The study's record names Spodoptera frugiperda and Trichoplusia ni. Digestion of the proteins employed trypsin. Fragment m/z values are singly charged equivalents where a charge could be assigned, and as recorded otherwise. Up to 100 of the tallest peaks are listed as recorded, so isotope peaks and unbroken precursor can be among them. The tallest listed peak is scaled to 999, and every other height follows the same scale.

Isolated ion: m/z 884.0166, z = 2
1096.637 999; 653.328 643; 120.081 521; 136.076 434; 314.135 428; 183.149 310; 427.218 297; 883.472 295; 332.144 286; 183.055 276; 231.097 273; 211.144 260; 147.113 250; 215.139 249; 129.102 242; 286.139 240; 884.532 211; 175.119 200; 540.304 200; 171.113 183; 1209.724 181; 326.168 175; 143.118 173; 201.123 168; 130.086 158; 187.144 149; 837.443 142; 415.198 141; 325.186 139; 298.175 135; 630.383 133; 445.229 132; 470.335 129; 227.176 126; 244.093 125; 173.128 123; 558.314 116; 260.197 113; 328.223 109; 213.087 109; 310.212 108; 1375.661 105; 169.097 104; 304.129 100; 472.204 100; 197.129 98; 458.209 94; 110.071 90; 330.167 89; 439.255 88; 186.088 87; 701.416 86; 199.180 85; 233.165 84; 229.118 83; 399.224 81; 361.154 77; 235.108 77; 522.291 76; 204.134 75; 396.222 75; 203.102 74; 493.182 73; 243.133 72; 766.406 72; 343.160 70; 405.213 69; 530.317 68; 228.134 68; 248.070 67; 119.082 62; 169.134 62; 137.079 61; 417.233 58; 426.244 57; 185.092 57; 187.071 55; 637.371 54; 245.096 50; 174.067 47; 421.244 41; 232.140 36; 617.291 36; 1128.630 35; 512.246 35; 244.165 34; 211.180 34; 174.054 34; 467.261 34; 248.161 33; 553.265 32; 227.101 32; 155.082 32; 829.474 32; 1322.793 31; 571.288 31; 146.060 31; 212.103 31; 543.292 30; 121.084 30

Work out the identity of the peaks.
y11 1096.637, b3-H2O 314.135, b4-H2O 427.218, b3 332.144, b2 231.097, y1 147.113, y1-H2O 129.102, b5-H2O 540.304, y12 1209.724, y1-NH3 130.086, y6 630.383, b4 445.229, b5 558.314, y2 260.197, internal TIL 328.223, b2-H2O 213.087, internal TIL-H2O 310.212, y7 701.416, internal PAVQ 396.222, a2 203.102, a5 530.317, a4 417.233, internal PAVQA 467.261, y8 829.474, y13 1322.793

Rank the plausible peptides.
1. TETILLPAVQAGLEALK: 99%

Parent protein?
SFRICE_019936 (SFRICE_019936, A0A2H1WSN1, Spodoptera frugiperda), residues 969 to 985; number of other genes with the same peptide: 1.

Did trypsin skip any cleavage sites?
None.

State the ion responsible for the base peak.
That peak, m/z 1096.637, is y11: the last 11 residues (PAVQAGLEALK), charge 1+.